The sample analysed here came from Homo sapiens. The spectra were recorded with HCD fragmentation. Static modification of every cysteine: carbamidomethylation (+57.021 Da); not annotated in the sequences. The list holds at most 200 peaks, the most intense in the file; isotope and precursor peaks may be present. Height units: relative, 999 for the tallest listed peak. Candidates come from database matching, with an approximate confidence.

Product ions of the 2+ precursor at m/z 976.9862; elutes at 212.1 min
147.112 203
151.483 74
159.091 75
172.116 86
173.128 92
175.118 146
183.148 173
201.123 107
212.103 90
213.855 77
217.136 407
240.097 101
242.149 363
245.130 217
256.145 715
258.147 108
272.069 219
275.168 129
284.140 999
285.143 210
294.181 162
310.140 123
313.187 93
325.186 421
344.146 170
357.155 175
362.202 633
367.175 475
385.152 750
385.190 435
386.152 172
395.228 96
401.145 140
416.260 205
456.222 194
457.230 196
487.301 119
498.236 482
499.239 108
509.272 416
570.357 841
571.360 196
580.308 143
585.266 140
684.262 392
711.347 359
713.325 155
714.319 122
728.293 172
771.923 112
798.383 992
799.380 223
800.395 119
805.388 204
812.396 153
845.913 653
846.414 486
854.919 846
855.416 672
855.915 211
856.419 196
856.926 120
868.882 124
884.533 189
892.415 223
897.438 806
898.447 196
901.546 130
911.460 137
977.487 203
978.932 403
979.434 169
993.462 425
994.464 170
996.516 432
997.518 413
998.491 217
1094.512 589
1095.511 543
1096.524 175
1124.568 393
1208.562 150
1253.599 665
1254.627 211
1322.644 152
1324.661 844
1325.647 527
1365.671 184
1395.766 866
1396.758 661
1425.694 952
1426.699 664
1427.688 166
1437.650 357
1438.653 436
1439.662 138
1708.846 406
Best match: MLPWTAEQVVSMAFSQK (0.99)
Modified residues: none
Error: +2.2 ppm
Cleavages seen: 15 of 16
Protein: Cytoskeleton-associated protein 5 (CKAP5, Q14008)
Residues: 711-727
Observed mass: 1951.958 Da
Order not fixed by the main ion series: P3-W4
Annotation: y1 147.112 | immonium W 159.091 | a2 217.136 | b2 245.130 | y2-NH3 258.147 | y2 275.168 | y3 362.202 | internal-PWTA 456.222 | y4 509.272 | y5 580.308 | internal-PWTAE 585.266 | y6 711.347 | internal-PWTAEQ 713.325 | y7 798.383 | y7 iso1 799.380 | y15-H2O 2+ 845.913 | y15-H2O 2+ iso1 846.414 | y15 2+ 854.919 | y15 2+ iso1 855.416 | y15 2+ iso2 855.915 | y15 2+ iso3 856.419 | y8 897.438 | y8 iso1 898.447 | y16 2+ 911.460 | y9 996.516 | y9 iso1 997.518 | y10 1124.568 | y11 1253.599 | y12 1324.661 | y13 1425.694 | y13 iso1 1426.699 | y15 1708.846